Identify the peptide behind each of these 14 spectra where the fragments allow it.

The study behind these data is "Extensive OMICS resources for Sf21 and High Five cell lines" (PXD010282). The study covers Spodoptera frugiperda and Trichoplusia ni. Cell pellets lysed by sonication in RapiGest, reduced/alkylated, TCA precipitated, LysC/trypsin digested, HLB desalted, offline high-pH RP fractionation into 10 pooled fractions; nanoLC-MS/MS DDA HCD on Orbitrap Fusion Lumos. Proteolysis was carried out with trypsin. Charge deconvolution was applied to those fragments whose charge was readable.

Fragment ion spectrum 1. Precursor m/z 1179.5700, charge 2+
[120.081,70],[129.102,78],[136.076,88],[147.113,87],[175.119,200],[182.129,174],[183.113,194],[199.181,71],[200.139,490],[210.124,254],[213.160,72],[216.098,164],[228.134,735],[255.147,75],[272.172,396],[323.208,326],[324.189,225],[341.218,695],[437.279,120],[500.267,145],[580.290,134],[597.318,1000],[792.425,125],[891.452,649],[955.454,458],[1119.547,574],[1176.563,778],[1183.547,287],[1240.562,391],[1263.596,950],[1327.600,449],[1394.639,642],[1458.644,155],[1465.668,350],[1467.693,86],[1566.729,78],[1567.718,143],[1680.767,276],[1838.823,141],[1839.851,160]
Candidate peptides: {"QVLLGTNTAMSGPMPNM(+15.99)PPMPR with an M+2 precursor": "95%"}
Modified residues: oxidation on M17; Theoretical neutral mass: 2355.1208 Da; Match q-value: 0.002
Marked peaks: 175.119 y1 | 272.172 y2 | 500.267 y4 | 597.318 y5 | 955.454 y8 | 1183.547 y10 | 1240.562 y11 | 1327.600 y12 | 1458.644 y13 | 228.134 b2 | 341.218 b3 | 255.147 y2-NH3 | 580.290 y5-NH3 | 891.452 y8-CH4SO | 1119.547 y10-CH4SO | 1176.563 y11-CH4SO | 1263.596 y12-CH4SO | 1394.639 y13-CH4SO | 1465.668 y14-CH4SO | 1566.729 y15-CH4SO | 1680.767 y16-CH4SO | 210.124 b2-H2O | 323.208 b3-H2O | 324.189 b3-NH3 | 437.279 b4-NH3 | 1839.851 b18-NH3 | 200.139 a2 | 213.160 internal VL | 216.098 internal TN

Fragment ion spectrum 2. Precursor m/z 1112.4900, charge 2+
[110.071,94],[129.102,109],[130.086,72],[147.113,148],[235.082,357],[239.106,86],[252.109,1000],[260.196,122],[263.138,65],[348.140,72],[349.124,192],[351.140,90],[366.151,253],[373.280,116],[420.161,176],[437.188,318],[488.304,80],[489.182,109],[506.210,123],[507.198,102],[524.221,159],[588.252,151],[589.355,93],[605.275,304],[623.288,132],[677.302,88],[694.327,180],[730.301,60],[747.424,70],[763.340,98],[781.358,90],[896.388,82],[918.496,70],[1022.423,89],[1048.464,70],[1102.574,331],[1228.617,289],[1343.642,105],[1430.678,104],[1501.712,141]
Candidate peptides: {"GREVHDSDHFSFNADFTN(+0.98)K": "50%", "GREVHDSDHFSFN(+0.98)ADFTNK": "10%", "something unlisted": "40%"}
Marked peaks for the first candidate: 147.113 y1 | 694.327 b6 | 781.358 b7 | 896.388 b8 | 129.102 y1-H2O | 130.086 y1-NH3 | 677.302 b6-NH3 | 763.340 b7-H2O | 110.071 imm(H)

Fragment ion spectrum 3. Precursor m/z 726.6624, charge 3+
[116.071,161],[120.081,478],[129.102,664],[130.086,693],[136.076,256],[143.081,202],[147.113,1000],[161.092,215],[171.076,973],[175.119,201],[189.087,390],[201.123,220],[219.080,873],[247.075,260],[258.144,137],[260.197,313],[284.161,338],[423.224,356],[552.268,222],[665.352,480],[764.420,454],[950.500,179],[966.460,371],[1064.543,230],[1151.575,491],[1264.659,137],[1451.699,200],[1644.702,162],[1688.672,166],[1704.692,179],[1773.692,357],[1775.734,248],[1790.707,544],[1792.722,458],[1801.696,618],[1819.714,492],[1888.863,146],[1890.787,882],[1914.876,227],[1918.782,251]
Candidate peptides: {"DMSSEIQTVALC(+57.02)AGSGSSVLK with a calcium ion in place of two protons (+37.947 Da); the site is not settled": "35%", "something unlisted": "65%"}
Marked peaks: 147.113 y1 | 260.197 y2 | 966.460 y19^2+ | 247.075 b2 | 1819.714 b18 | 1918.782 b19 | 129.102 y1-H2O | 130.086 y1-NH3 | 1914.876 y19-NH3 | 1801.696 b18-H2O | 219.080 a2 | 1890.787 a19

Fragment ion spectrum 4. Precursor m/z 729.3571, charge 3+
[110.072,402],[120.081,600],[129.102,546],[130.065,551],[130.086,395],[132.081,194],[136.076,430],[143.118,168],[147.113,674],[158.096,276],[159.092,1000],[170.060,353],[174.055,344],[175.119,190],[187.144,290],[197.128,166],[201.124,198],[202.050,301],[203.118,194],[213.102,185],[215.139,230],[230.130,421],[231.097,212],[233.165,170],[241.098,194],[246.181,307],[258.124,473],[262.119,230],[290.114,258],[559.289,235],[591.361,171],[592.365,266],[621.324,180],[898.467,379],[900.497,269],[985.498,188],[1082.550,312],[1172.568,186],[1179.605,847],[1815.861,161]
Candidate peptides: {"WALTEANIDHQLSW(+31.99)NEVK": "35%", "something unlisted": "65%"}
Marked peaks: 147.113 y1 | 246.181 y2 | 1172.568 y9 | 1815.861 y15 | 258.124 b2 | 129.102 y1-H2O | 130.086 y1-NH3 | 230.130 a2 | 110.072 imm(H) | 159.092 imm(W)

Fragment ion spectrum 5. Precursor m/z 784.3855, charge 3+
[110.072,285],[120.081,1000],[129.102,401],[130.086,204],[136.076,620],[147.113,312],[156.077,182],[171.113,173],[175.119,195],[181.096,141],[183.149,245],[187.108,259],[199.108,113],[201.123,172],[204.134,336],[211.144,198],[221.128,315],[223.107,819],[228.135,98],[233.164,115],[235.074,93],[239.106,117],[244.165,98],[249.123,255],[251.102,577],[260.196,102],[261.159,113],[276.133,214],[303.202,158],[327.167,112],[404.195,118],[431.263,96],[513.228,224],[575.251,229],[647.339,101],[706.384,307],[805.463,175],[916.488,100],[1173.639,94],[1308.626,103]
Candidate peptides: {"SYVSGYTPTQADFQVFQQVGK with an M+1 precursor": "90%"}
Modified residues: none; Theoretical neutral mass: 2349.1277 Da; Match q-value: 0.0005; Protein: Elongation factor 1-beta' (LOC118271654, A0A2H1WH12)
Marked peaks: 147.113 y1 | 204.134 y2 | 303.202 y3 | 431.263 y4 | 706.384 y6 | 805.463 y7 | 251.102 b2 | 129.102 y1-H2O | 130.086 y1-NH3 | 187.108 y2-NH3 | 916.488 y8-NH3 | 223.107 a2 | 171.113 internal TP-CO | 181.096 internal TP-H2O | 199.108 internal TP | 228.135 internal QV | 276.133 internal FQ | 327.167 internal PTQ | 404.195 internal FQQ | 513.228 internal PTQAD | 120.081 imm(F) | 136.076 imm(Y)

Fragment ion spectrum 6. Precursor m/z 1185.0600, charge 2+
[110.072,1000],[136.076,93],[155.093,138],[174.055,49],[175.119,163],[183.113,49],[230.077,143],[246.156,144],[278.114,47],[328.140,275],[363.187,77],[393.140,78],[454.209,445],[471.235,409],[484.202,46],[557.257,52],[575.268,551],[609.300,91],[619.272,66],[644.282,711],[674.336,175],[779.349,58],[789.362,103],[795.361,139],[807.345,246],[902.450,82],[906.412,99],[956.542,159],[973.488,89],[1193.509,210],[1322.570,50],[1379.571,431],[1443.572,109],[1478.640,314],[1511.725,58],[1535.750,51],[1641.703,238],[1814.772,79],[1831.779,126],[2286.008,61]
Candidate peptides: {"LSADN(+0.98)YAVTDMTLALDVPDSEK": "75%", "LSADNYAVTDMTLALDVPDSEK with an M+1 precursor": "15%"}
Protein: Midasin (LOC118265815, A0A9R0DP61)
Marked peaks for the first candidate: 363.187 y3 | 575.268 y5 | 674.336 y6 | 789.362 y7 | 902.450 y8 | 973.488 y9 | 557.257 y5-H2O | 183.113 b2-H2O | 484.202 b5-H2O | 136.076 imm(Y)

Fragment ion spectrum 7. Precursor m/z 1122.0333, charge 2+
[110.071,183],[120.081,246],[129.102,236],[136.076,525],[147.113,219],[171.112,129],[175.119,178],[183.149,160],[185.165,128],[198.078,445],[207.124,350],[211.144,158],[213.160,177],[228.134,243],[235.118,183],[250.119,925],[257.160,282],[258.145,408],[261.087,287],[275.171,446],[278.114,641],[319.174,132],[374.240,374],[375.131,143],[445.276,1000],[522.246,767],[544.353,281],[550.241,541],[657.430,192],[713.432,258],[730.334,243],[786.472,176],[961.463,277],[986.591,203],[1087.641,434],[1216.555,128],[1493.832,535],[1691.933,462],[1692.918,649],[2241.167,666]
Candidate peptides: {"NYNGDDDFDVTSLELVAVQK with an M+1 precursor": "98%"}
Modified residues: none; Theoretical neutral mass: 2241.0437 Da; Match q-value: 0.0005
Marked peaks: 147.113 y1 | 275.171 y2 | 374.240 y3 | 445.276 y4 | 657.430 y6 | 786.472 y7 | 986.591 y9 | 1087.641 y10 | 278.114 b2 | 129.102 y1-H2O | 257.160 y2-H2O | 258.145 y2-NH3 | 261.087 b2-NH3 | 375.131 b3-NH3 | 250.119 a2 | 171.112 internal VA | 185.165 internal LV-CO | 213.160 internal LV | 228.134 internal VQ | 120.081 imm(F) | 136.076 imm(Y)

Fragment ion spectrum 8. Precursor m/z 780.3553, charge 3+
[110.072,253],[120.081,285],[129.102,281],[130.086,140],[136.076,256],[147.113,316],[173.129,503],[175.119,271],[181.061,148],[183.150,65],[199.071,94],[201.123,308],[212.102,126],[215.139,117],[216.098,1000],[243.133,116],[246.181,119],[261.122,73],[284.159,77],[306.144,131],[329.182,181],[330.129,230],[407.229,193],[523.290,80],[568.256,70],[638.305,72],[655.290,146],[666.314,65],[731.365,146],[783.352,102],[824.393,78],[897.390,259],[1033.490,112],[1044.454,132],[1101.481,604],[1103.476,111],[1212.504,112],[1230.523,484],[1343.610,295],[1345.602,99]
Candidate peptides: {"IPNSSSGEEHTNYVWN(+0.98)NYVK": "85%", "something unlisted": "15%"}
Modified residues: deamidation on N16; Theoretical neutral mass: 2338.0502 Da; Error: -2.6 ppm; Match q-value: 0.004
Marked peaks: 147.113 y1 | 246.181 y2 | 523.290 y4 | 824.393 y6 | 129.102 y1-H2O | 130.086 y1-NH3 | 183.150 a2 | 110.072 imm(H) | 136.076 imm(Y)

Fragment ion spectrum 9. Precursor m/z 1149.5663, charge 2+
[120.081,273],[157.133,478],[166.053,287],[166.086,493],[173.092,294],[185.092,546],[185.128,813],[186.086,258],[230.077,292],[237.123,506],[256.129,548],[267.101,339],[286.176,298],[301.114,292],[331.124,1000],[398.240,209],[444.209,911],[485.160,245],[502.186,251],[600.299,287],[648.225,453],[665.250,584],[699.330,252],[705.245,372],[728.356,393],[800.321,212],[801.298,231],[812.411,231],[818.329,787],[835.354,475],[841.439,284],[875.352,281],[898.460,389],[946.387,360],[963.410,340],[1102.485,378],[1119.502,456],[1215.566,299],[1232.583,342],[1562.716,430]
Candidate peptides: {"ANDSNYGLGAGVITNDITTALAF": "99%"}
Modified residues: none; Theoretical neutral mass: 2297.1176 Da; Error: +0.2 ppm; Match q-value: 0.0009; Termini: one end was not made by the enzyme
Marked peaks: 166.086 y1 | 237.123 y2 | 186.086 b2 | 301.114 b3 | 502.186 b5 | 665.250 b6 | 835.354 b8 | 963.410 b10 | 1119.502 b12 | 1232.583 b13 | 1562.716 b16 | 485.160 b5-NH3 | 648.225 b6-NH3 | 705.245 b7-NH3 | 818.329 b8-NH3 | 875.352 b9-NH3 | 946.387 b10-NH3 | 1102.485 b12-NH3 | 1215.566 b13-NH3 | 157.133 internal AL-CO | 173.092 internal TA | 185.128 internal AL | 230.077 internal ND | 286.176 internal TAL | 331.124 internal TND | 444.209 internal ITND | 120.081 imm(F)

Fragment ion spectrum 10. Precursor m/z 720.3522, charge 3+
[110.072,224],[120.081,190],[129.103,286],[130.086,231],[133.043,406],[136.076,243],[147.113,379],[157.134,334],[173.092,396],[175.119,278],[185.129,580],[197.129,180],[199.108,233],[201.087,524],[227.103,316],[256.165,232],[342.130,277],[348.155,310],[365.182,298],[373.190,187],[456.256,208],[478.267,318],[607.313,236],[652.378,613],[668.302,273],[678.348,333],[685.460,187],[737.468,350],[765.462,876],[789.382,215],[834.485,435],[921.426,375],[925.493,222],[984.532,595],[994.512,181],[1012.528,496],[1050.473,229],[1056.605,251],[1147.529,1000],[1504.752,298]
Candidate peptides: {"AEVRPVLC(+57.02)SPEDQAELW(+31.99)K": "90%"}
Modified residues: carbamidomethylation on C8 and dioxidation on W17; Theoretical neutral mass: 2158.0365 Da; Error: -0.8 ppm; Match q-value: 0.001
Marked peaks: 147.113 y1 | 365.182 y2 | 478.267 y3 | 607.313 y4 | 678.348 y5 | 921.426 y7 | 1050.473 y8 | 1147.529 y9 | 201.087 b2 | 456.256 b4 | 652.378 b6 | 765.462 b7 | 925.493 b8 | 1012.528 b9 | 129.103 y1-H2O | 130.086 y1-NH3 | 348.155 y2-NH3 | 789.382 y6-NH3 | 994.512 b9-H2O | 173.092 a2 | 737.468 a7 | 984.532 a9 | 197.129 internal PV | 199.108 internal PE-CO | 227.103 internal PE | 342.130 internal PED | 373.190 internal VLC(+57.02) | 133.043 imm(C(cam))

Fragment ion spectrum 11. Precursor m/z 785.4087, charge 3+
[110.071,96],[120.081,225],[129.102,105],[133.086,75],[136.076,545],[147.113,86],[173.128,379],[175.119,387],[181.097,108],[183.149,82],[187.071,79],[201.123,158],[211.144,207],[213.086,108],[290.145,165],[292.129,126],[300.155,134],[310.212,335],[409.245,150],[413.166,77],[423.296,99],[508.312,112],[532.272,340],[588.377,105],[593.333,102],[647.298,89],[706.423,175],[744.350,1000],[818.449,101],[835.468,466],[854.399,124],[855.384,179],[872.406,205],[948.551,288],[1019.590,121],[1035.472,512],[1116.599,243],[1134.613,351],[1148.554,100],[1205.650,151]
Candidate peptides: {"QLHTLIELADALYQPDLEDR with an M+1 precursor": "99%"}
Modified residues: none; Theoretical neutral mass: 2352.1961 Da; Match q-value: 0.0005
Marked peaks: 175.119 y1 | 290.145 y2 | 532.272 y4 | 647.298 y5 | 744.350 y6 | 872.406 y7 | 1035.472 y8 | 1148.554 y9 | 706.423 b6 | 835.468 b7 | 948.551 b8 | 1019.590 b9 | 1134.613 b10 | 1205.650 b11 | 854.399 y7-H2O | 855.384 y7-NH3 | 1116.599 b10-H2O | 187.071 internal AD | 213.086 internal PD | 292.129 internal YQ | 300.155 internal LAD | 110.071 imm(H) | 136.076 imm(Y)

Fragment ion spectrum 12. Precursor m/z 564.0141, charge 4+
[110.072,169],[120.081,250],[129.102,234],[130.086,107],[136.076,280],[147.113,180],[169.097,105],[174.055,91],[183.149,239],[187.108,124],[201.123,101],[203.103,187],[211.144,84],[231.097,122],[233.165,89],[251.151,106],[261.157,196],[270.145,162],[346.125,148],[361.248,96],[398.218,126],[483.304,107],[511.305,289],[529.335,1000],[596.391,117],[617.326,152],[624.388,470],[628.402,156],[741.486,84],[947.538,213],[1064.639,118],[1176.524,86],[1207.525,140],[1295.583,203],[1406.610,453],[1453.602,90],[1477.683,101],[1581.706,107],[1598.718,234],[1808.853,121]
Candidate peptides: {"TEDVPLGEQTVAQVMEQVNK plus a calcium ion in place of two protons (+37.947 Da), site not determined": "40%", "something unlisted": "60%"}
Marked peaks: 147.113 y1 | 261.157 y2 | 617.326 y5 | 1598.718 y14 | 1808.853 y16 | 231.097 b2 | 346.125 b3 | 1207.525 b11 | 1406.610 b13 | 129.102 y1-H2O | 130.086 y1-NH3 | 1581.706 y14-NH3 | 203.103 a2

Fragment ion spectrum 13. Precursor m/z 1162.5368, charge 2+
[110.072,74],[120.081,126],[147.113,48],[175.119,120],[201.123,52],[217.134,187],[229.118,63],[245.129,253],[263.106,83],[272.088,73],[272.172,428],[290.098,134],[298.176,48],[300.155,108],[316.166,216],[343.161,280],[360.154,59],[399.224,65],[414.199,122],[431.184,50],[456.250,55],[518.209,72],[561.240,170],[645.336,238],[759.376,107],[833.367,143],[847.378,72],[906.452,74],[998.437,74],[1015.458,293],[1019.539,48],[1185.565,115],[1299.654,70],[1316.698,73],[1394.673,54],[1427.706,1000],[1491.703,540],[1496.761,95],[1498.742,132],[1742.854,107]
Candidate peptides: {"SSDLDPFAPGGGGM(+15.99)LFNPFEPR": "85%", "something unlisted": "15%"}
Modified residues: oxidation on M14; Theoretical neutral mass: 2323.0579 Da; Error: +0.5 ppm; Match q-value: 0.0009; Termini: one end was not made by the enzyme
Marked peaks: 175.119 y1 | 272.172 y2 | 645.336 y5 | 759.376 y6 | 906.452 y7 | 1019.539 y8 | 1491.703 y14 | 290.098 b3 | 518.209 b5 | 833.367 b8 | 1427.706 y14-CH4SO | 1498.742 y15-CH4SO | 272.088 b3-H2O | 316.166 internal PFA | 360.154 internal DPF | 120.081 imm(F)

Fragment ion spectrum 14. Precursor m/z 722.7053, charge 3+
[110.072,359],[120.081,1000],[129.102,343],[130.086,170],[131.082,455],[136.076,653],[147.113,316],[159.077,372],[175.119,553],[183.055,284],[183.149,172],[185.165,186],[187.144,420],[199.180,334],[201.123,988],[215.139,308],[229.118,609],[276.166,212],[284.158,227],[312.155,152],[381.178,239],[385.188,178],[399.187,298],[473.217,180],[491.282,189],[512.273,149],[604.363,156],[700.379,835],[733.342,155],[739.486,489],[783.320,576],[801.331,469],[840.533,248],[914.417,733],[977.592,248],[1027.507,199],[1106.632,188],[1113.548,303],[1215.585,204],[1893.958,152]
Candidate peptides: {"SALDSEVEDIEHTPIIQLR with an M+1 precursor": "90%"}
Modified residues: none; Theoretical neutral mass: 2164.1012 Da; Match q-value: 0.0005
Marked peaks: 175.119 y1 | 739.486 y6 | 840.533 y7 | 977.592 y8 | 1106.632 y9 | 1893.958 y16 | 159.077 b2 | 131.082 a2 | 110.072 imm(H)